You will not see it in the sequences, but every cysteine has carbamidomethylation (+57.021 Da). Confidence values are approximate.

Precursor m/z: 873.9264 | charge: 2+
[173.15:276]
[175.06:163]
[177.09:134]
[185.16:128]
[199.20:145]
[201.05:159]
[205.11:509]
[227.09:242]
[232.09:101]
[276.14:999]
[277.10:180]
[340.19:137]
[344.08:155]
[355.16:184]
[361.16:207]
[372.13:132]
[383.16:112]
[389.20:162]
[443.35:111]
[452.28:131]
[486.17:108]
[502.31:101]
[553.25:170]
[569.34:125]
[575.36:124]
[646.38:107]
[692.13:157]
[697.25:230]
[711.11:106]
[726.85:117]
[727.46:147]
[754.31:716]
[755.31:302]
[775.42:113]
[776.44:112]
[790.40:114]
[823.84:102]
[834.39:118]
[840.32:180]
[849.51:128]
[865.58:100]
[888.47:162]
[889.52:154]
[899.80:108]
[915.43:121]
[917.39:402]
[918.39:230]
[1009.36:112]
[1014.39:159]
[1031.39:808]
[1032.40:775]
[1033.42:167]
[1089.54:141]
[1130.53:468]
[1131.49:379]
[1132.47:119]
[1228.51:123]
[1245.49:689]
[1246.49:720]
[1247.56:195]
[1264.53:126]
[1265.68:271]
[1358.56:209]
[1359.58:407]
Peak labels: 175.06 -> y1+; 177.09 -> a2+; 205.11 -> b2+; 232.09 -> y2+; 276.14 -> b3+; 361.16 -> a4+; 389.20 -> b4+; 452.28 -> y4+; 502.31 -> b5+; 553.25 -> y5+; 697.25 -> y7+; 754.31 -> y8+; 755.31 -> y8+ isotope; 917.39 -> y9+; 918.39 -> y9+ isotope; 1014.39 -> y10-NH3+; 1031.39 -> y10+; 1089.54 -> b11-H2O+; 1130.53 -> y11+; 1131.49 -> y11+ isotope; 1228.51 -> y12-NH3+; 1245.49 -> y12+; 1358.56 -> y13+
Possible sequences:
* GFALLDVNYGGSTGYGR [99%]
Chemical formula: C78H115N21O25
Bonds covered: 13 of 16
From protein: Peptidase S9, prolyl oligopeptidase active site region (Tery_1371, Q115Z2)
Location: 434-450
Organism: Trichodesmium erythraeum
Precursor neutral mass: 1745.838 Da
Stretches of unproven order: G1-F2, G11-S12, G14-Y15

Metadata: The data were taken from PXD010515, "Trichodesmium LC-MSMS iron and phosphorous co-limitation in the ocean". Sample: Trichodesmium erythraeum IMS101. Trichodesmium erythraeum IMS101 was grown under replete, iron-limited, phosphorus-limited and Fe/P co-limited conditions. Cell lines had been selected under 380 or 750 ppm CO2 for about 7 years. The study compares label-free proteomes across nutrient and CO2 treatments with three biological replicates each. The protein sample was treated with trypsin for digestion. Mass spectrometer used: Orbitrap Fusion. Fragments were measured at unit resolution, so match them within 0.5 m/z.